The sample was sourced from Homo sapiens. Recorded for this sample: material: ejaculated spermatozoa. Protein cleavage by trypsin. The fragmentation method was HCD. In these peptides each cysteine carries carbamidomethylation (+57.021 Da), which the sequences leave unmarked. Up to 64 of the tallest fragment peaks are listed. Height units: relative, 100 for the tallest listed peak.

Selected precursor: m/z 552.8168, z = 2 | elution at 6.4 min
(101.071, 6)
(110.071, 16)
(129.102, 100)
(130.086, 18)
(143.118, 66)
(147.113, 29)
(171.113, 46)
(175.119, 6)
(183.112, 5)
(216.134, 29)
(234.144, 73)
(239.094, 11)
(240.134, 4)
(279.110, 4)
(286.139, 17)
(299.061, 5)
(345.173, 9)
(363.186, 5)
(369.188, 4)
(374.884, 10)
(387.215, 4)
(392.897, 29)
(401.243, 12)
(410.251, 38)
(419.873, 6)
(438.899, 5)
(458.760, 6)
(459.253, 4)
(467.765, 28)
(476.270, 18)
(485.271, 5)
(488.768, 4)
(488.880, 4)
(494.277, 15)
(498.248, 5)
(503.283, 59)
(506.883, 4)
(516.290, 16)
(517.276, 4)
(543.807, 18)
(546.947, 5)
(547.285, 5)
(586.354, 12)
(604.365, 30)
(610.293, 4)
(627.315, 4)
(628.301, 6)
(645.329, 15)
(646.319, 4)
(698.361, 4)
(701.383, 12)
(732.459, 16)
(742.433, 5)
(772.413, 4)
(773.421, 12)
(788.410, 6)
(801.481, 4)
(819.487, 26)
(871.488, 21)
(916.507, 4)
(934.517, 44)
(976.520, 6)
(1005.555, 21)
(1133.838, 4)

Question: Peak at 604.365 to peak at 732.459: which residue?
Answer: A difference of 128.094 is observed; it matches lysine (K), residue mass 128.095.

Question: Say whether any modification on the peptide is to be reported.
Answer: No, nothing to report.

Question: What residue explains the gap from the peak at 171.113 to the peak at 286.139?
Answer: The spacing comes out at 115.026. That corresponds to aspartate (D), residue mass 115.027.

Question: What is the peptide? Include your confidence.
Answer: VADSKKLESK - 99%

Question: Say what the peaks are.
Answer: 129.102 [y1-H2O], 130.086 [y1-NH3], 143.118 [a2], 147.113 [y1], 171.113 [b2], 216.134 [y2-H2O], 234.144 [y2], 286.139 [b3], 345.173 [y3-H2O], 363.186 [y3], 401.243 [y7-H2O++], 410.251 [y7++], 458.760 [y8-H2O++], 459.253 [internal DSKK], 467.765 [y8++], 476.270 [y4], 494.277 [y9-H2O++], 503.283 [y9++], 543.807 [p-H2O++], 586.354 [y5-H2O], 604.365 [y5], 732.459 [y6], 801.481 [y7-H2O], 819.487 [y7], 871.488 [b8], 916.507 [y8-H2O], 934.517 [y8], 1005.555 [y9]